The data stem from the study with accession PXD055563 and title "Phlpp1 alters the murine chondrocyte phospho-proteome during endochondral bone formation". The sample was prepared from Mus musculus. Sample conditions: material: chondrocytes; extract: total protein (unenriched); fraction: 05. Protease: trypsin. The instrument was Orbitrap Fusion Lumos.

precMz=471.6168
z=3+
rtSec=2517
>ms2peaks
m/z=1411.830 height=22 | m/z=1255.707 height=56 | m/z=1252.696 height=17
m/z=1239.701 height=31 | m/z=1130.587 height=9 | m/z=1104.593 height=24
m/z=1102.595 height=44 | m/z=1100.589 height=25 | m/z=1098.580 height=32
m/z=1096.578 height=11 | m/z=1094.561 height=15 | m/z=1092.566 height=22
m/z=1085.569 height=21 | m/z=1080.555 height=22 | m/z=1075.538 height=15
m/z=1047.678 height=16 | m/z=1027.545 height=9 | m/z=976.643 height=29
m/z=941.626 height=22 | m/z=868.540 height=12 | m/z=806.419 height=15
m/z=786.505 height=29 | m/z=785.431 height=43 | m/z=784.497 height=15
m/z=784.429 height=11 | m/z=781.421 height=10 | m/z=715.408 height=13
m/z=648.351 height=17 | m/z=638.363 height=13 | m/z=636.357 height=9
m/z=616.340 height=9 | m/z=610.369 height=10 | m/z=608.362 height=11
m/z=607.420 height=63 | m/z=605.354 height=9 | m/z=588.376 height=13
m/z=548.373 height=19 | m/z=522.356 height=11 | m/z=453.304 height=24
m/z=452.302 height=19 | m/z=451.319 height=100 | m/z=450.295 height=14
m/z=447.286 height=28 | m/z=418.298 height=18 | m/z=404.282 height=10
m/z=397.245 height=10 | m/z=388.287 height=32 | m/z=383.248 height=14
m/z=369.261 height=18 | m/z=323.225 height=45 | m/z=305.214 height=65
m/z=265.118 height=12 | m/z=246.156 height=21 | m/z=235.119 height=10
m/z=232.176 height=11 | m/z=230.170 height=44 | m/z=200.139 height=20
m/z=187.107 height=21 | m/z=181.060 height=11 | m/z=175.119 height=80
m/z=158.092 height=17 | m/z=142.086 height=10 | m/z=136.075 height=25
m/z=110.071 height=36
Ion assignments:
| m/z | ion |
|---|---|
| 158.092 | y1-NH3 |
| 175.119 | y1 |
| 305.214 | whole tag |
| 397.245 | y4++ |
| 418.298 | b1 |
| 607.420 | y2 |
| 806.419 | b5 |
Rank 1: [TMTpro]-LSDADK[TMTpro]R
Probability: 0.35
Alternative assignments: [TMTpro]-LDDASK[TMTpro]R (0.25)
More than one peptide fits the precursor and some of the fragments.